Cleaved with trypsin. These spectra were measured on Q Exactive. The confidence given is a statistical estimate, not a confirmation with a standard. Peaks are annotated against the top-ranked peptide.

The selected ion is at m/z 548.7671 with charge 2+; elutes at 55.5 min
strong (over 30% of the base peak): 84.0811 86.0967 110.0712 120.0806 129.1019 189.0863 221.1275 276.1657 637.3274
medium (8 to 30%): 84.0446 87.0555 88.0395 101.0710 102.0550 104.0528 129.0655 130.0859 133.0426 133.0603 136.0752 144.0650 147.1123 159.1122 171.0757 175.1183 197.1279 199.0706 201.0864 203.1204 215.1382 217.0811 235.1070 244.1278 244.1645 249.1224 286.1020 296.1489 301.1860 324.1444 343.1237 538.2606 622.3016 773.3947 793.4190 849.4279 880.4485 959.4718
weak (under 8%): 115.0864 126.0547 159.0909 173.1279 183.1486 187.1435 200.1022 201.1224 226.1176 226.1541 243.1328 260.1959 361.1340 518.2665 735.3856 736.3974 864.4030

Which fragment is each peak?
276.1657 is y2; 637.3274 is y5; 189.0863 is a2; 120.0806 is imm(F); 175.1183 is y1; 217.0811 is b2; 199.0706 is b2-18; 880.4485 is y8; 793.4190 is y7; 538.2606 is y4; 343.1237 is b4-18; 88.0395 is a1; 286.1020 is b3-18; 244.1278 is int(SGV); 226.1176 is int(SGV-18); 736.3974 is y6; 361.1340 is b4

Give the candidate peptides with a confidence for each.
DTSGVVFDTR - near certain